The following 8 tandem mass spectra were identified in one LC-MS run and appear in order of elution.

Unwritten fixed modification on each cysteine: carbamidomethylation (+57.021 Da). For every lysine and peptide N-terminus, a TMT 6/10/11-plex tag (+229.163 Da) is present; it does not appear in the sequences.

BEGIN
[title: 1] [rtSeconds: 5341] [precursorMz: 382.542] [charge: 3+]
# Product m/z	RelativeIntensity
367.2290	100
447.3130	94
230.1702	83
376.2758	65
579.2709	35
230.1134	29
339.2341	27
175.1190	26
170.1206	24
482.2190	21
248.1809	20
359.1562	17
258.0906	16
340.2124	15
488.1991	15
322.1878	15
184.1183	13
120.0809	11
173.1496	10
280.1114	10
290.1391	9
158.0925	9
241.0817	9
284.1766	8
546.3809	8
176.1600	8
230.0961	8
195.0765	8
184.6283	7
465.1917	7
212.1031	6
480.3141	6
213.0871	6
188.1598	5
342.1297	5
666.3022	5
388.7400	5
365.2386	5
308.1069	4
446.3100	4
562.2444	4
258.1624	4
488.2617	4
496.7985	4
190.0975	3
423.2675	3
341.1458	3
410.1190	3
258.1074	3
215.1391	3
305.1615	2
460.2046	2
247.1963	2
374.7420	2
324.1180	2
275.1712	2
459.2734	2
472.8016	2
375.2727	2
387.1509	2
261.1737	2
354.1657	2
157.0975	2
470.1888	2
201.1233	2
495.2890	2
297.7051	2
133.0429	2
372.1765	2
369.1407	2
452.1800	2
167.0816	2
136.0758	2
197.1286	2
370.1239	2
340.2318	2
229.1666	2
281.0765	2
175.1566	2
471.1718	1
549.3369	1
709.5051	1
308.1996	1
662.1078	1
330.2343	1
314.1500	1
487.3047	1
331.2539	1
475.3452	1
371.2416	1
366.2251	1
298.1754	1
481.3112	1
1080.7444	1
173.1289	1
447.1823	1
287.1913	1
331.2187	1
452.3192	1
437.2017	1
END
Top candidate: HLSPCFR
Est. probability: 99%
Modifications: only the fixed ones
Cleavages seen: 6 of 6
From protein: Small ribosomal subunit protein uS17 (RPS11, P62280)
Precursor neutral mass: 1144.604 Da
Annotated peaks:
175.1190	y1+
322.1878	y2+
482.2190	y3+
579.2709	y4+
290.1391	y4++
666.3022	y5+
367.2290	b1+
184.1183	b1++
480.3141	b2+
284.1766	b3++
158.0925	y1-NH3+
305.1615	y2-NH3+
465.1917	y3-NH3+
562.2444	y4-NH3+
549.3369	b3-H2O+
275.1712	b3-H2O++
339.2341	a1+
452.3192	a2+
298.1754	int LSP
120.0809	immonium F
133.0429	immonium C(cam)
230.1702	tag ion

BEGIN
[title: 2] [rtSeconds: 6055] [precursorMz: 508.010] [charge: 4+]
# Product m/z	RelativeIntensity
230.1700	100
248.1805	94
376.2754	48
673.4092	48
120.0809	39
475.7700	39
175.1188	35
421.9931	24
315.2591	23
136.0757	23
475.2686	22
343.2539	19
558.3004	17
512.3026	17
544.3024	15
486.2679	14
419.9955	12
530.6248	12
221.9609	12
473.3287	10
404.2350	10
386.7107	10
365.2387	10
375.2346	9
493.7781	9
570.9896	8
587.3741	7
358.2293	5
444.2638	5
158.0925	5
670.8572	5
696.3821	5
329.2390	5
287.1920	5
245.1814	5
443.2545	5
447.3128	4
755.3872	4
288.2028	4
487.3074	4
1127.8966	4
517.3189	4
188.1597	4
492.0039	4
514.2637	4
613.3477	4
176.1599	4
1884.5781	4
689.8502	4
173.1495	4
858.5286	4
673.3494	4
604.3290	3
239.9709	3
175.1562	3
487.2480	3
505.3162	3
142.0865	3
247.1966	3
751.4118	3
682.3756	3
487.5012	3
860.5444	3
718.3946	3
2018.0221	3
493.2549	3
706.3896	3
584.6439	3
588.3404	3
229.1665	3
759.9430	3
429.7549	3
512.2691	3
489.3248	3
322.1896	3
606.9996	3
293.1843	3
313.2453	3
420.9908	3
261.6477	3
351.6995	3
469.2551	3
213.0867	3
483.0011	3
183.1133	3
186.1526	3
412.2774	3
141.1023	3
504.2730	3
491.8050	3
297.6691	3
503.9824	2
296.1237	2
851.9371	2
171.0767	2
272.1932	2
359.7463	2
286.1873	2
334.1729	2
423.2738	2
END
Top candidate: QEREIETFDM[Oxidation]ESLR with an M+1 precursor
Est. probability: 90%
Modifications: oxidation on M10
Cleavages seen: 9 of 13
From protein: Serine/threonine-protein kinase TAO3 (TAOK3, Q9H2K8)
Precursor neutral mass: 2028.011 Da (M+1 peak)
Annotated peaks:
175.1188	y1+
288.2028	y2+
375.2346	y3+
504.2730	y4+
358.2293	b1+
322.1896	b3++
386.7107	b4++
443.2545	b5++
558.3004	b7++
158.0925	y1-NH3+
486.2679	y4-H2O+
487.2480	y4-NH3+
755.3872	b4-NH3+
120.0809	immonium F
230.1700	tag ion

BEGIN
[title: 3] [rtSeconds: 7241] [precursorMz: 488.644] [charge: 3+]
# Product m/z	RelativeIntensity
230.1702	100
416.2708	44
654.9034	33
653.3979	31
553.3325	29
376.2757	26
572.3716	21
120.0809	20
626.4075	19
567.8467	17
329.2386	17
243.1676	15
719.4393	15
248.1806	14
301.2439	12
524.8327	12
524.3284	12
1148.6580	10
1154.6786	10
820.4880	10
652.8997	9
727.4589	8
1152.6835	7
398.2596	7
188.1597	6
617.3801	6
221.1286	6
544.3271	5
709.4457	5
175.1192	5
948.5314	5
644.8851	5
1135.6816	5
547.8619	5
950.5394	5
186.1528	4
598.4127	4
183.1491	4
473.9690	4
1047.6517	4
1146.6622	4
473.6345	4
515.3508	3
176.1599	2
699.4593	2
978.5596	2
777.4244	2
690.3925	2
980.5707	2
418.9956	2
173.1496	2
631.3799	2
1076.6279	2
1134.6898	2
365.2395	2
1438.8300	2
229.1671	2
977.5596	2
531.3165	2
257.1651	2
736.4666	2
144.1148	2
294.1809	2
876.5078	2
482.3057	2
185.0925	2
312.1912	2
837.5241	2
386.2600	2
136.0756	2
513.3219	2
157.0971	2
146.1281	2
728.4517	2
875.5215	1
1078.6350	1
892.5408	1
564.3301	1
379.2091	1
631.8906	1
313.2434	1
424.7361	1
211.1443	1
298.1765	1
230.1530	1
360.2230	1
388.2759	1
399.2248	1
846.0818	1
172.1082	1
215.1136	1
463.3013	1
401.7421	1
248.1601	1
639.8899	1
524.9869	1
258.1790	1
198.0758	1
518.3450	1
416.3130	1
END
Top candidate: VSPLTFGRK with an M+1 precursor
Est. probability: 99%
Modifications: only the fixed ones
Cleavages seen: 6 of 8
From protein: Caveolae-associated protein 2 (CAVIN2, O95810)
Precursor neutral mass: 1462.910 Da (M+1 peak)
Annotated peaks:
376.2757	y1+
736.4666	y4+
1047.6517	y7+
524.3284	y7++
1134.6898	y8+
567.8467	y8++
329.2386	b1+
416.2708	b2+
513.3219	b3+
626.4075	b4+
727.4589	b5+
544.3271	b8++
515.3508	y2-NH3+
258.1790	y2-NH3++
572.3716	y3-NH3+
719.4393	y4-NH3+
360.2230	y4-NH3++
820.4880	y5-NH3+
398.2596	b2-H2O+
709.4457	b5-H2O+
301.2439	a1+
388.2759	a2+
598.4127	a4+
699.4593	a5+
482.3057	prec-H2O+++
294.1809	int PLT-H2O
298.1765	int SPL
312.1912	int PLT
399.2248	int SPLT
120.0809	immonium F
230.1702	tag ion
524.8327	y7++ iso1

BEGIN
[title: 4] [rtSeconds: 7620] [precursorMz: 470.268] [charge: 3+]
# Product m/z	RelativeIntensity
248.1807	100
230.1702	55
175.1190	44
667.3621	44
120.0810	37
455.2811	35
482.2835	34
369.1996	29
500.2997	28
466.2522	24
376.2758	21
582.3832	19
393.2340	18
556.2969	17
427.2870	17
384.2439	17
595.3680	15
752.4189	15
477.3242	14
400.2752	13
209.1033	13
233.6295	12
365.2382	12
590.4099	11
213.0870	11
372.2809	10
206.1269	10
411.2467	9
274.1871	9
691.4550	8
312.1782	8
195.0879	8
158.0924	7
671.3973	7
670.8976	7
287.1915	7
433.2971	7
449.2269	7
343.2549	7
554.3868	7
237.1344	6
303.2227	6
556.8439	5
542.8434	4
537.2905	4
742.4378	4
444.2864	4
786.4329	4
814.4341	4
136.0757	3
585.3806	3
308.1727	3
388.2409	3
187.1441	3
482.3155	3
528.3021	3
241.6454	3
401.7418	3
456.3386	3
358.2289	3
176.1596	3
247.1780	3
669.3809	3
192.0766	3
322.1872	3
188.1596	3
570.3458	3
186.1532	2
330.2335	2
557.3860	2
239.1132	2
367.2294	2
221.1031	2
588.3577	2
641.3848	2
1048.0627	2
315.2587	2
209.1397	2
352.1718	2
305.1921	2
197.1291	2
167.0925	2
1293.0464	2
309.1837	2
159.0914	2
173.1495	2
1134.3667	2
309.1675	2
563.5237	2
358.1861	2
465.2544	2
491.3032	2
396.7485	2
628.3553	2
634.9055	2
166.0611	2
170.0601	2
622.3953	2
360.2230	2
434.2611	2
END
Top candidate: PGAPDFLAHVR
Est. probability: 99%
Modifications: only the fixed ones
Cleavages seen: 8 of 10
From protein: Catechol O-methyltransferase (COMT, P21964)
Precursor neutral mass: 1407.782 Da
Annotated peaks:
175.1190	y1+
274.1871	y2+
411.2467	y3+
206.1269	y3++
482.2835	y4+
241.6454	y4++
595.3680	y5+
742.4378	y6+
384.2439	b2+
455.2811	b3+
667.3621	b5+
814.4341	b6+
158.0924	y1-NH3+
393.2340	y3-H2O+
465.2544	y4-NH3+
427.2870	a3+
786.4329	a6+
308.1727	int AHV
322.1872	int LAH
120.0810	immonium F
230.1702	tag ion

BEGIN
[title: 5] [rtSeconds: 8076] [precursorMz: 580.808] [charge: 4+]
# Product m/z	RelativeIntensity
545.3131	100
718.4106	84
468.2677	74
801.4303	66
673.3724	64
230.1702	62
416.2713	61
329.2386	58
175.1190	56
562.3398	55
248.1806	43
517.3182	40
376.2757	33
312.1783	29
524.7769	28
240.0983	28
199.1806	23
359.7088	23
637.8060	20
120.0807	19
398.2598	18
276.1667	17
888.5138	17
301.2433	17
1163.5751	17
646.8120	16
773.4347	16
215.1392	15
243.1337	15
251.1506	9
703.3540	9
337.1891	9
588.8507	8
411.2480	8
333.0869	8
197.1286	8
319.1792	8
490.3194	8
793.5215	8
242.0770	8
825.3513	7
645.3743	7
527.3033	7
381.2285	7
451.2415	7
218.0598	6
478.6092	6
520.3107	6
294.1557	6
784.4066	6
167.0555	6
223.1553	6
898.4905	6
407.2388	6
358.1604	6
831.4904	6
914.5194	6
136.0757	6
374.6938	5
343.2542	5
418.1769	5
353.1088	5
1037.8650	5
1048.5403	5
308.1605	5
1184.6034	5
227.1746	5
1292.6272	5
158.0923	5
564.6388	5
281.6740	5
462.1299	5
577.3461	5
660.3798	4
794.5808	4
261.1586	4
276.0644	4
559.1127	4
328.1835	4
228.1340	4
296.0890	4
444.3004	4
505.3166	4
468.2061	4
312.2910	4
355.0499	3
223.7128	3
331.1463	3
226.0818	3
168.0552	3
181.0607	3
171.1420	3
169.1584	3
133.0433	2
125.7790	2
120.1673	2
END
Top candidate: VSEQQLLEDCGIHLGVHR with an M+1 precursor
Est. probability: 99%
Modifications: only the fixed ones
Cleavages seen: 16 of 17
From protein: NAD(+) hydrolase SARM1 (SARM1, Q6SZW1)
Precursor neutral mass: 2319.203 Da (M+1 peak)
Annotated peaks:
175.1190	y1+
312.1783	y2+
411.2480	y3+
468.2677	y4+
718.4106	y6+
359.7088	y6++
831.4904	y7+
888.5138	y8+
1048.5403	y9+
524.7769	y9++
1163.5751	y10+
1292.6272	y11+
646.8120	y11++
703.3540	y12++
329.2386	b1+
416.2713	b2+
545.3131	b3+
673.3724	b4+
801.4303	b5+
914.5194	b6+
158.0923	y1-NH3+
451.2415	y4-NH3+
637.8060	y11-H2O++
398.2598	b2-H2O+
527.3033	b3-H2O+
784.4066	b5-NH3+
301.2433	a1+
517.3182	a3+
645.3743	a4+
773.4347	a5+
199.1806	int LL-CO
215.1392	int LE-CO
218.0598	int CG
223.1553	int IH-CO
227.1746	int LL
243.1337	int LE
251.1506	int IH
276.0644	int DC
294.1557	int GVH
331.1463	int CGI
333.0869	int DCG
358.1604	int LED
407.2388	int HLGV
462.1299	int EDCG
468.2061	int CGIH
133.0433	immonium C(cam)
230.1702	tag ion

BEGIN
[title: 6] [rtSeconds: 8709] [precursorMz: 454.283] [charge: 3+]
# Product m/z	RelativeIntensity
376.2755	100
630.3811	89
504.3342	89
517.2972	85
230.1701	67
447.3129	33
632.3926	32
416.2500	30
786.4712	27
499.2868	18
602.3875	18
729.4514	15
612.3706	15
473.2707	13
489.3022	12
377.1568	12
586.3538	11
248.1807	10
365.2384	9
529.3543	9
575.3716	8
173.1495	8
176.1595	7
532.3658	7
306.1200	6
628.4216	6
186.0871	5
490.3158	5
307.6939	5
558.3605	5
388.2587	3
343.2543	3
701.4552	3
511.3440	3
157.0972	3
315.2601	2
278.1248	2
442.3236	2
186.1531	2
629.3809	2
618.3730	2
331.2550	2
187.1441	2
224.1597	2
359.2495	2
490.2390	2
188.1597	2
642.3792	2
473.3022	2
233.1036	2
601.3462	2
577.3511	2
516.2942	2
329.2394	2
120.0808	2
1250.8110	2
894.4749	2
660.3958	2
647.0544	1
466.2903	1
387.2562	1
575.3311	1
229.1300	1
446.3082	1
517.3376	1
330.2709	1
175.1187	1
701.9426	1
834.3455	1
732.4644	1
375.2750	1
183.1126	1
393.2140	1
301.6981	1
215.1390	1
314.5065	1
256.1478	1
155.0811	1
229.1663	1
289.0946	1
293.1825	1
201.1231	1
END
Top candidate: WTLVGAGAK
Est. probability: 99%
Modifications: only the fixed ones
Cleavages seen: 8 of 8
From protein: Sulfide:quinone oxidoreductase, mitochondrial (SQOR, Q9Y6N5)
Precursor neutral mass: 1359.827 Da
Annotated peaks:
376.2755	y1+
447.3129	y2+
224.1597	y2++
504.3342	y3+
575.3716	y4+
632.3926	y5+
473.3022	y8++
416.2500	b1+
517.2972	b2+
630.3811	b3+
729.4514	b4+
786.4712	b5+
359.2495	y1-NH3+
499.2868	b2-H2O+
612.3706	b3-H2O+
388.2587	a1+
489.3022	a2+
602.3875	a3+
701.4552	a4+
157.0972	int VG
186.0871	int GAG
187.1441	int TL-CO
215.1390	int TL
230.1701	tag ion

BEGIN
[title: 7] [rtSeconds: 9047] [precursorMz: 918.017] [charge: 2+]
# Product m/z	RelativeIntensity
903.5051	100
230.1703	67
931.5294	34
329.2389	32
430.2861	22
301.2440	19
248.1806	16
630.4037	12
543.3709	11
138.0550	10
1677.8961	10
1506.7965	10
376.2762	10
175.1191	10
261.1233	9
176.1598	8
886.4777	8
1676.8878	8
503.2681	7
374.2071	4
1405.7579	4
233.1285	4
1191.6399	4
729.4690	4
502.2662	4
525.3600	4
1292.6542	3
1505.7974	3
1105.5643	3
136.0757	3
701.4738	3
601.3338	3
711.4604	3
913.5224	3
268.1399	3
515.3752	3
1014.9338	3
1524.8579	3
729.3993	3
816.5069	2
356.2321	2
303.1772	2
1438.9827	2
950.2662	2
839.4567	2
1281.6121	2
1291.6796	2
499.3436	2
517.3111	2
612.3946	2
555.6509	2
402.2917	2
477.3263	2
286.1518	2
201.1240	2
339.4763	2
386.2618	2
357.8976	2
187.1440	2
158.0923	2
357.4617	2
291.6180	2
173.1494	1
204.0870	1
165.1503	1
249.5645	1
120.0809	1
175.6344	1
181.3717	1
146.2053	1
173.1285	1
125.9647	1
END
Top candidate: VTISVSDPYIQVQR with an M+1 precursor
Est. probability: 99%
Modifications: only the fixed ones
Cleavages seen: 10 of 13
From protein: Cadherin-related family member 2 (CDHR2, Q9BYE9)
Precursor neutral mass: 1834.019 Da (M+1 peak)
Annotated peaks:
175.1191	y1+
303.1772	y2+
903.5051	y7+
1105.5643	y9+
1505.7974	y13+
329.2389	b1+
430.2861	b2+
543.3709	b3+
630.4037	b4+
729.4690	b5+
816.5069	b6+
931.5294	b7+
1191.6399	b9+
158.0923	y1-NH3+
286.1518	y2-NH3+
886.4777	y7-NH3+
525.3600	b3-H2O+
612.3946	b4-H2O+
711.4604	b5-H2O+
913.5224	b7-H2O+
301.2440	a1+
402.2917	a2+
515.3752	a3+
701.4738	a5+
173.1285	int IS-CO
201.1240	int IS
233.1285	int PY-CO
261.1233	int PY
374.2071	int PYI
502.2662	int PYIQ
601.3338	int PYIQV
136.0757	immonium Y
230.1703	tag ion
503.2681	int PYIQ iso1
1506.7965	y13+ iso1

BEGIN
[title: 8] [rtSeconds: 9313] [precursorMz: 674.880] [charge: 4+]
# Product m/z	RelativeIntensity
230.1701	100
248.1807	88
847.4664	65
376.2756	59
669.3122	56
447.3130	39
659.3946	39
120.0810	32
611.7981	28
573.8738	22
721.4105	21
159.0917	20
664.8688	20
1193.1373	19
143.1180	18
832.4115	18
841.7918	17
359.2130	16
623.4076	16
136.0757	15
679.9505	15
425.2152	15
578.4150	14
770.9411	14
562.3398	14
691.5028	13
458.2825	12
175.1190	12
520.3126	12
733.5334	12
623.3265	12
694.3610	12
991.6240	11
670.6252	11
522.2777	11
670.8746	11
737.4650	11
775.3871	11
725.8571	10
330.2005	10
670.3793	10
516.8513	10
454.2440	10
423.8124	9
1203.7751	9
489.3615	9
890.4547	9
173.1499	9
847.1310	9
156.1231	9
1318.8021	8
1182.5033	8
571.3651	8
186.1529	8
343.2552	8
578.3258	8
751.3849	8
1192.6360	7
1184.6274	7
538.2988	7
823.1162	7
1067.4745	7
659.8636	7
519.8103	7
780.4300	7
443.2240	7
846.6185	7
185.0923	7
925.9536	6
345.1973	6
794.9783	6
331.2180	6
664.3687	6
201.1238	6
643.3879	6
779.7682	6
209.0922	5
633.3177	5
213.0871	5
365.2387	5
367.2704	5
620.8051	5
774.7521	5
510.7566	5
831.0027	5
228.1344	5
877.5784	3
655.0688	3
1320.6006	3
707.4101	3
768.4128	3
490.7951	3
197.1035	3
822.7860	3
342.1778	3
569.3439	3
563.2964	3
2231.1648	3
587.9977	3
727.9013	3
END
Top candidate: EYTAGREADDIVNWLKK with an M+1 precursor
Est. probability: 99%
Modifications: only the fixed ones
Cleavages seen: 15 of 16
From protein: Protein disulfide-isomerase (P4HB, P07237)
Precursor neutral mass: 2695.491 Da (M+1 peak)
Annotated peaks:
376.2756	y1+
733.5334	y2+
367.2704	y2++
846.6185	y3+
423.8124	y3++
516.8513	y4++
573.8738	y5++
623.4076	y6++
679.9505	y7++
737.4650	y8++
794.9783	y9++
779.7682	y16+++
359.2130	b1+
522.2777	b2+
623.3265	b3+
694.3610	b4+
751.3849	b5+
454.2440	b6++
611.7981	b9++
669.3122	b10++
725.8571	b11++
775.3871	b12++
832.4115	b13++
890.4547	b6-NH3+
1320.6006	b10-NH3+
331.2180	a1+
670.3793	prec-NH3++++
136.0757	immonium Y
159.0917	immonium W
230.1701	tag ion
670.6252	prec-NH3++++ iso1
670.8746	prec-NH3++++ iso2

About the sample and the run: The sample is from Homo sapiens. Sample conditions: material: lung tissue; clinical group: never-smoker lung adenocarcinoma without EGFR or ALK alteration; extract: tryptic peptides, high-pH reversed-phase fraction, global proteome; fraction: 4. Digestion: trypsin. The measurements used Q Exactive as the mass spectrometer and HCD for fragmentation.